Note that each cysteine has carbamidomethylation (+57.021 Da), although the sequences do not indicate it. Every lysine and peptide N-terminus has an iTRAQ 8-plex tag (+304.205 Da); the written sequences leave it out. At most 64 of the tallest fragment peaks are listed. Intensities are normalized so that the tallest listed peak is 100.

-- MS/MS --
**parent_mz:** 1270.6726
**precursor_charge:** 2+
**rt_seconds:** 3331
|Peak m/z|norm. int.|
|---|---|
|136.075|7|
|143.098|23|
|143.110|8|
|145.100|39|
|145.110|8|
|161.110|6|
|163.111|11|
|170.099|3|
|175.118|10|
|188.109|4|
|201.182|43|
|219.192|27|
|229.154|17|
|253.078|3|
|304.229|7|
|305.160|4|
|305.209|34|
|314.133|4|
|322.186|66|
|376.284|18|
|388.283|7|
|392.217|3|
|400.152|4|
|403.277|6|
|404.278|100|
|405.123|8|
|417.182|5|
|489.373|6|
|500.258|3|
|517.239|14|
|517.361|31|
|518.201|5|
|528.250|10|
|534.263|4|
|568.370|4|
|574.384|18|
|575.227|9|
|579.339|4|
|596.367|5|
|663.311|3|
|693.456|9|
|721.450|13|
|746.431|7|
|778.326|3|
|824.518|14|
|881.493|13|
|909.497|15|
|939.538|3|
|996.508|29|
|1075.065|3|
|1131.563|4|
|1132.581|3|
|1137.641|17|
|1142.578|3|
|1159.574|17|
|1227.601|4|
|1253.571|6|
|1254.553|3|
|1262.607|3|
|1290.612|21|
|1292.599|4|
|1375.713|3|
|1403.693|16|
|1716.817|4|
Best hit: VLGFCDYMLPTDKYPL
How sure: very high
PTMs: only the fixed ones
Elemental formula: C104[13C]14H182N24[15N]2O31S2
Observed mass: 2539.331 Da
Residues the ladder does not order: P10-T11, P15-L16
Marked peaks:
  229.154 y(2)
  392.217 y(3)
  824.518 y(4)
  939.538 y(5)
  1137.641 y(7)
  404.278 b(1)
  517.361 b(2)
  574.384 b(3)
  721.450 b(4)
  881.493 b(5)
  996.508 b(6)
  1159.574 b(7)
  1290.612 b(8)
  1403.693 b(9)
  1716.817 b(12)
  1075.065 b(13)++
  376.284 a(1)
  489.373 a(2)
  693.456 a(4)
  314.133 int. PTD
  568.370 int. KY-CO
  596.367 int. KY
  746.431 int. PTDK
  909.497 int. PTDKY
  136.075 Imm-Y
  305.209 intact tag

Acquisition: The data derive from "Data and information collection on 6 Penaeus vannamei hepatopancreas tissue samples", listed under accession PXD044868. The biological source of the sample is Penaeus vannamei. Experimental condition: material: hepatopancreas; treatment: white spot syndrome virus infection; time: 12 h post infection. The digest was prepared with trypsin. Instrument of acquisition: Q Exactive HF.